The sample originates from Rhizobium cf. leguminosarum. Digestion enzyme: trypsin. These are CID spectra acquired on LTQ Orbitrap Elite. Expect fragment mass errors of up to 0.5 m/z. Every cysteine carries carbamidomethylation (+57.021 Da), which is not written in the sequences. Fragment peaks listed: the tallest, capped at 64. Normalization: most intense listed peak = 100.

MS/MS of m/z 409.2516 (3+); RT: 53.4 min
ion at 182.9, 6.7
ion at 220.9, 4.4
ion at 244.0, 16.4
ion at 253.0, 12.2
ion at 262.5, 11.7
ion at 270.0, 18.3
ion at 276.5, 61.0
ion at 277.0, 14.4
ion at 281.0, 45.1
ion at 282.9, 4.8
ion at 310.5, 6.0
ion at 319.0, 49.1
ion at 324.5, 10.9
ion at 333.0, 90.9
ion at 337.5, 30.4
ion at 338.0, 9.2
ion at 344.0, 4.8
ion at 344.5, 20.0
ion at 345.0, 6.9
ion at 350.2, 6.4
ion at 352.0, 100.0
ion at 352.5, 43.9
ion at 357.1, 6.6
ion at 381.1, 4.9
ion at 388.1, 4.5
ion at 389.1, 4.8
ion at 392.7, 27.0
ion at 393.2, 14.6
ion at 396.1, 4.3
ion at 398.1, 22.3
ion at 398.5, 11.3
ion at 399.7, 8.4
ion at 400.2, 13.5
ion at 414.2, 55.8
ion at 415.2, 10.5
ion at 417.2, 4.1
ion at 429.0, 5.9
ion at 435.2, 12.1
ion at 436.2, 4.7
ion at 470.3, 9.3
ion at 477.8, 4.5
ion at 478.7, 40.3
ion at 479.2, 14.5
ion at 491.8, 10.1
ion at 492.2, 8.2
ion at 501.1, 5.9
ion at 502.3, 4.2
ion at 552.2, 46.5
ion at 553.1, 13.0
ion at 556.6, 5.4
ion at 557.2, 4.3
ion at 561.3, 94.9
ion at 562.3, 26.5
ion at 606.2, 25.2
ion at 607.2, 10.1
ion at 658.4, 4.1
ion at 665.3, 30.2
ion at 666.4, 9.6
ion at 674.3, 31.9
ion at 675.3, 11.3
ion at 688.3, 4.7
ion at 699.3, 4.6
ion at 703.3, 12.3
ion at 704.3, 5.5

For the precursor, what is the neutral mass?
The expression (m/z − 1.00728) × 3 evaluates to 1224.733 Da.

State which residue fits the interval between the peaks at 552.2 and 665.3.
The distance between the peaks is 113.1, which fits the residue mass of leucine or isoleucine (L/I), 113.1.

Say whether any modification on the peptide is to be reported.
No, none.

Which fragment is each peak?
| m/z | ion |
|---|---|
| 244.0 | y2 +PK |
| 357.1 | y3 +L |
| 414.2 | y4 +G |
| 561.3 | y5 +F |
| 281.0 | y5(2+) |
| 674.3 | y6 +I |
| 337.5 | y6(2+) |
| 478.7 | y9(2+) +PGQ |
| 270.0 | b2 +IR |
| 552.2 | b5 +PGQ |
| 276.5 | b5(2+) |
| 665.3 | b6 +I |
| 333.0 | b6(2+) |
| 435.2 | b8(2+) +FG |
| 491.8 | b9(2+) +L |
| 415.2 | y4 M+1 |
| 553.1 | b5 M+1 |
| 562.3 | y5 M+1 |
| 666.4 | b6 M+1 |
| 675.3 | y6 M+1 |

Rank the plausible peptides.
- IRPGQIFGLPK 0.99

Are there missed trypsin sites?
No missed cleavages.

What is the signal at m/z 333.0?
The peak at m/z 333.0 belongs to b6(2+), i.e. the first 6 residues (IRPGQI), charge 2+.

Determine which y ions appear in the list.
y2, y3, y4, y5, y6 and y9.

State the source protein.
Nucleoid-associated protein YgaU (GGE66_001743, A0A7W9ZQV8, Rhizobium leguminosarum), residues 653 to 663 (other genes whose proteins hold it: 22).